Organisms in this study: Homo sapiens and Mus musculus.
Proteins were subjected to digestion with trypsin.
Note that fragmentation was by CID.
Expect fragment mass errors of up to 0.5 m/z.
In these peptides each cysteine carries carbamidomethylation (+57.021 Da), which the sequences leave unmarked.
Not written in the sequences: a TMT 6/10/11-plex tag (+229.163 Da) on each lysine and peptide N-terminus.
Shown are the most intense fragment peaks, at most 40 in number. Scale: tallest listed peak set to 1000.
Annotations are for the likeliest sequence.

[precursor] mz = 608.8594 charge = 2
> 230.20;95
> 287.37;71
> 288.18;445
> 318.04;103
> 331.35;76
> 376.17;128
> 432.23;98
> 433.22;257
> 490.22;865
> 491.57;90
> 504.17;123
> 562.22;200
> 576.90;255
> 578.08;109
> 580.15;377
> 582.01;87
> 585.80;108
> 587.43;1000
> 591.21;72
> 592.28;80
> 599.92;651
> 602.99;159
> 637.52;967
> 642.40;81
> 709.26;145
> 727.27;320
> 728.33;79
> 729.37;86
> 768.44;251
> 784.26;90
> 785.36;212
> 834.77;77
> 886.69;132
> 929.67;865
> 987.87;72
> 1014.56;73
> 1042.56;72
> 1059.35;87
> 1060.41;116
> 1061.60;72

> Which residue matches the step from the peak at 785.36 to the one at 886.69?
The observed gap, 101.33, agrees with the residue mass of threonine (T), 101.05.

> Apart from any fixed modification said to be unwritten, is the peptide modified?
No modifications to list.

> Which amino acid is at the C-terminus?
Arginine (R)

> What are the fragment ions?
{"y2 +IR": 288.18, "y7": 785.36, "y8 +T": 886.69, "b1 +T": 331.35, "b2 +T": 432.23, "b4 +PL": 642.40, "b5 +S": 729.37, "b7 +AE": 929.67, "b8 +I": 1042.56, "y7-17": 768.44, "a8": 1014.56, "p-18^2+": 599.92}

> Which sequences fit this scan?
TTPLSAEIR
ID confidence: very strong, 99%